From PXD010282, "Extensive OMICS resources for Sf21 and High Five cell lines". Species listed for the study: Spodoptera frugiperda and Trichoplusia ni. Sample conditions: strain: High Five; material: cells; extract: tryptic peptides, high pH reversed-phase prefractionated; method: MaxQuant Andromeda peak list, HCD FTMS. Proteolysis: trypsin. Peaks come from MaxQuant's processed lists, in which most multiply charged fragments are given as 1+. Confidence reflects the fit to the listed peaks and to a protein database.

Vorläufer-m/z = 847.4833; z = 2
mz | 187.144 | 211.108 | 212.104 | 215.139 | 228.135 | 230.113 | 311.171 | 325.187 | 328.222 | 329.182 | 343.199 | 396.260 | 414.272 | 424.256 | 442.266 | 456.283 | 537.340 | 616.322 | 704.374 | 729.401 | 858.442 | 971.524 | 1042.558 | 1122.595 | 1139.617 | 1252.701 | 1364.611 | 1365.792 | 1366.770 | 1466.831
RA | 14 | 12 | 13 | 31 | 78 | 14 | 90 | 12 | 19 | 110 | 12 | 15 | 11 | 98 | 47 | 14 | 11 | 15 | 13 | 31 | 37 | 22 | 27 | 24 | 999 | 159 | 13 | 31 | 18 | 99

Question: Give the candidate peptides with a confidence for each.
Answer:
1. VQTIIPALELANQQR (0.99)

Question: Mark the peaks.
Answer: 1139.617 -> y10, 1252.701 -> y11, 329.182 -> b3, 1466.831 -> y13, 424.256 -> b4-H2O, 311.171 -> b3-H2O, 228.135 -> b2, 442.266 -> b4, 858.442 -> y7, 729.401 -> y6, 215.139 -> int TI, 1365.792 -> y12, 1042.558 -> y9, 1122.595 -> y10-NH3, 971.524 -> y8, 328.222 -> int TII, 616.322 -> y5, 456.283 -> int QTII, 187.144 -> int TI-CO, 230.113 -> int QT, 212.104 -> int QT-H2O, 325.187 -> int QTI-H2O, 343.199 -> int QTI, 211.108 -> b2-NH3, 414.272 -> a4, 537.340 -> b5-H2O

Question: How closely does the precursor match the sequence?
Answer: The theoretical m/z is 847.4834, which gives an error of -0.1 ppm.

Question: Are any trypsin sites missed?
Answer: Zero.

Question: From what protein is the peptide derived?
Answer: Heat shock protein 60 (Hsp60, A0A2H1WYZ7, Spodoptera frugiperda), residues 252 to 266; the same sequence is also encoded elsewhere (other genes: 1).

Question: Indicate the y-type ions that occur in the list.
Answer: y5, y6, y7, y8, y9, y10, y11, y12 and y13.